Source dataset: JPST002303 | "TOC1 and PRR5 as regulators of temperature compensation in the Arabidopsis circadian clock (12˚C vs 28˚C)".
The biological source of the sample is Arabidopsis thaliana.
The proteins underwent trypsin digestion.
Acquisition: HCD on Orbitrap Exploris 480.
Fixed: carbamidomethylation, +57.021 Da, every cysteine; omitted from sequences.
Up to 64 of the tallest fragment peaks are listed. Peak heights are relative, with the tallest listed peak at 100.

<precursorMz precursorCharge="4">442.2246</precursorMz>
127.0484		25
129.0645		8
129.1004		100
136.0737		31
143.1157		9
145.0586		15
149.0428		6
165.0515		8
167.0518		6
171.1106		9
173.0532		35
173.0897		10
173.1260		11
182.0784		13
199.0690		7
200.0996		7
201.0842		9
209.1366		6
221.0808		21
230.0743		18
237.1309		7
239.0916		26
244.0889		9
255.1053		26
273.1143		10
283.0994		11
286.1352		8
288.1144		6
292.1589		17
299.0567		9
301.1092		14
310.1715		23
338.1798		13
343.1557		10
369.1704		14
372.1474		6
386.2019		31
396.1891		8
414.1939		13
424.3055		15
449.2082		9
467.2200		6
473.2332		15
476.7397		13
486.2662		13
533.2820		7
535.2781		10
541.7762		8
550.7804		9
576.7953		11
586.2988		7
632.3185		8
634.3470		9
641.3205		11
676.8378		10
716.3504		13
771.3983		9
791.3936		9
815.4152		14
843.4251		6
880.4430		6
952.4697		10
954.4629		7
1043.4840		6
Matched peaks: 136.07: imm. Y | 310.17: y2 | 230.07: int. GDG | 292.16: y2-H2O | 473.23: y3 | 815.42: y6 | 301.11: int. GDGA | 338.18: int. SLH | 414.19: b5 | 476.74: y7++ | 182.08: y1 | 716.35: y5 | 576.80: y9++ | 641.32: y10++ | 952.47: y7 | 676.84: y11++ | 343.16: b4 | 535.28: int. KDYK | 244.09: int. DGA | 143.12: a2 | 171.11: b2 | 632.32: y10-H2O++ | 286.14: b3 | 533.28: y8++ | 200.10: int. GAA | 467.22: b6-H2O | 288.11: int. AES
Match: LGDGAAESLHVKDYKY
Assignment confidence: 0.99
Lower-ranked matches: none
Mods: none | Formula: C79H120N20O26 | Calculated monoisotopic mass: 1764.8683 Da | Bonds covered: 13 of 15 | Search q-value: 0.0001 | Precursor neutral mass: 1764.869 Da | Residues the ladder does not order: L1-G2, K12-D13